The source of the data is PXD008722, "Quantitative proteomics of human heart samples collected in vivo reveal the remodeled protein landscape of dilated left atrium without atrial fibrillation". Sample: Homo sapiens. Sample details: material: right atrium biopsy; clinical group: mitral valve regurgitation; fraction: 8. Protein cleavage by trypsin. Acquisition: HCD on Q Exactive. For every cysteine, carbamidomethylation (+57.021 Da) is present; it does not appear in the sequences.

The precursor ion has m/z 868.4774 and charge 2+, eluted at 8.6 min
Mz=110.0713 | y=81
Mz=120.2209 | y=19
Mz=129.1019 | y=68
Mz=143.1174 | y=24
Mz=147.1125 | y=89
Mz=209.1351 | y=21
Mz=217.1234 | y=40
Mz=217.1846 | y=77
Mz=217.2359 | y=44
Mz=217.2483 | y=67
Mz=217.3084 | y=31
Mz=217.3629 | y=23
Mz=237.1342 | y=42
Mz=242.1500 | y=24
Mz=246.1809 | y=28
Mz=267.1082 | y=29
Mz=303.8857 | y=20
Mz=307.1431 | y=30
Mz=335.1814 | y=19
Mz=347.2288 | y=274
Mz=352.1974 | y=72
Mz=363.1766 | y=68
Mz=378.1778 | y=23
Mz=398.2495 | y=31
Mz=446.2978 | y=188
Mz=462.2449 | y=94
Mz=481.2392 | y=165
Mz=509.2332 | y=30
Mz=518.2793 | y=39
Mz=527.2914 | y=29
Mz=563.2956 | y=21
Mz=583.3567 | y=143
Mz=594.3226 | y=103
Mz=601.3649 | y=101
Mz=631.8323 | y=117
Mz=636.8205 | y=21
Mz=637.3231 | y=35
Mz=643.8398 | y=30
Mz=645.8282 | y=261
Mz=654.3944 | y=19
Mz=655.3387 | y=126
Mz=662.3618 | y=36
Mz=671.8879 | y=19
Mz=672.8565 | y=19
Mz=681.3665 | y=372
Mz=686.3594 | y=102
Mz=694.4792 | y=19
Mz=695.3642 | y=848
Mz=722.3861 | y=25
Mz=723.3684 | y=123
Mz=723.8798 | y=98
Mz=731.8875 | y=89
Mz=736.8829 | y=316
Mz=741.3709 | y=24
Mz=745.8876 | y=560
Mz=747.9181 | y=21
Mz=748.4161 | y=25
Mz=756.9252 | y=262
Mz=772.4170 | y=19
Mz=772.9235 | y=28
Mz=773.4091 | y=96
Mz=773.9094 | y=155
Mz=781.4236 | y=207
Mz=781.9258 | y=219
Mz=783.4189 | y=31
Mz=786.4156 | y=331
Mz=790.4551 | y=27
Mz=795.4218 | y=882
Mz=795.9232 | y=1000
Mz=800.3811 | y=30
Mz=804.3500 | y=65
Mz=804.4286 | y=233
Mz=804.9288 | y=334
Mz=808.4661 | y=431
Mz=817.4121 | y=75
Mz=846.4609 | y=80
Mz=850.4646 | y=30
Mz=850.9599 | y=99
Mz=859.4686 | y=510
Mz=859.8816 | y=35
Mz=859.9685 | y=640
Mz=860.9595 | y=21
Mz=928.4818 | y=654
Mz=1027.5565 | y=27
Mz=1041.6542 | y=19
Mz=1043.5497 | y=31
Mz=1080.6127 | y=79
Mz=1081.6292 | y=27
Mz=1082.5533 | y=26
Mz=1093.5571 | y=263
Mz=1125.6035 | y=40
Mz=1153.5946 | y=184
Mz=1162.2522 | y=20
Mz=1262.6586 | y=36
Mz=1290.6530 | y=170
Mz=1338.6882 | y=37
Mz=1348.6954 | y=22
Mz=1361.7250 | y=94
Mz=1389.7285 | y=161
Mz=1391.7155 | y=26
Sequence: AVAREESGKPGAHVTVK
Confidence in the match: high
Calculated monoisotopic mass: 1734.9377 Da
Precursor mass error: +1.5 ppm
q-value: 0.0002
Protein match: Heterogeneous nuclear ribonucleoproteins A2/B1 (HNRNPA2B1, P22626)
Location: 96-112
Protein's organism: Homo sapiens
Fragment ions: 110.0713 -> H immonium, 129.1019 -> y1-H2O, 143.1174 -> a2, 147.1125 -> y1, 237.1342 -> int(HV), 242.1500 -> b3, 246.1809 -> y2, 347.2288 -> y3, 363.1766 -> int(PGAH), 398.2495 -> b4, 446.2978 -> y4, 462.2449 -> int(PGAHV), 527.2914 -> b5, 563.2956 -> int(PGAHVT), 583.3567 -> y5, 636.8205 -> b13-H2O++, 637.3231 -> b13-NH3++, 645.8282 -> b13++, 654.3944 -> y6, 686.3594 -> b14-H2O++, 695.3642 -> b14++, 736.8829 -> b15-H2O++, 745.8876 -> b15++, 783.4189 -> y15++, 786.4156 -> b16-H2O++, 790.4551 -> y8-H2O, 795.4218 -> b16++, 795.9232 -> b16++ M+1, 800.3811 -> b8, 808.4661 -> y8, 859.4686 -> precursor-H2O++, 859.9685 -> precursor-NH3++, 928.4818 -> b9, 1080.6127 -> y11, 1082.5533 -> b11, 1125.6035 -> a12, 1153.5946 -> b12, 1262.6586 -> a13, 1290.6530 -> b13, 1338.6882 -> y13, 1361.7250 -> a14, 1389.7285 -> b14